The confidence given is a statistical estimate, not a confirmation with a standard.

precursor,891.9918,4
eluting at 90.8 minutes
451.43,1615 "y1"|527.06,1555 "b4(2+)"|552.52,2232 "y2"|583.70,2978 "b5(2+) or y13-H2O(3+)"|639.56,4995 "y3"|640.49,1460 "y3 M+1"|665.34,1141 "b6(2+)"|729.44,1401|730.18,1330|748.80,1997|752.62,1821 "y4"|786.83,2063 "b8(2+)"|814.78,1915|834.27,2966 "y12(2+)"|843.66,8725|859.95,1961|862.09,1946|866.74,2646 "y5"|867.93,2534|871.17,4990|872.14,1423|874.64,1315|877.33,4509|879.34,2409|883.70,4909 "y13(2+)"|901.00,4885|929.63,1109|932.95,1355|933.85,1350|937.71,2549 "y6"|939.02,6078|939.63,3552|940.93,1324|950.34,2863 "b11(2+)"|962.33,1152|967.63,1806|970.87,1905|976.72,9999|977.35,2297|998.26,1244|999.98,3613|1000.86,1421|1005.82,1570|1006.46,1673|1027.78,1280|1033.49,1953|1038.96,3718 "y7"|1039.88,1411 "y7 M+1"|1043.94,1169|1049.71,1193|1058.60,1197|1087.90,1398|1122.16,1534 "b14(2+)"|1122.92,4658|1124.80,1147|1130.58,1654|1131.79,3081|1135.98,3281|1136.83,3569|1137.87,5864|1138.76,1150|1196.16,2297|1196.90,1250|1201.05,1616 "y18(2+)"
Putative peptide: [TMTpro]-DK[TMTpro]VTIYENLDVTNEFHTANLSTK[TMTpro]
P(correct): 99%
Other possibilities: none
Mods: a TMTpro tag on the N-terminus, a TMTpro tag on K2 and a TMTpro tag on K23
Theoretical neutral mass: 3563.9293 Da
Precursor error: +2.5 ppm
Backbone bonds with an ion: 14 of 22
Taxon: Homo sapiens
Observed mass: 3563.938 Da

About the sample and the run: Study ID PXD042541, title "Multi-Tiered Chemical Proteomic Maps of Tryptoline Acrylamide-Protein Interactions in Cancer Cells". The sample comes from Homo sapiens. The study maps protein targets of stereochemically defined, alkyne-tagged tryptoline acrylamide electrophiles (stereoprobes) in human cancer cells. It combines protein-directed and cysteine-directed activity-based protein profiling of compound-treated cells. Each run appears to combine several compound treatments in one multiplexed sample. Sample details: strain: Ramos; material: cells. Enzyme used for proteolysis: trypsin. Note that fragmentation was by CID. Expect fragment mass errors of up to 0.5 m/z.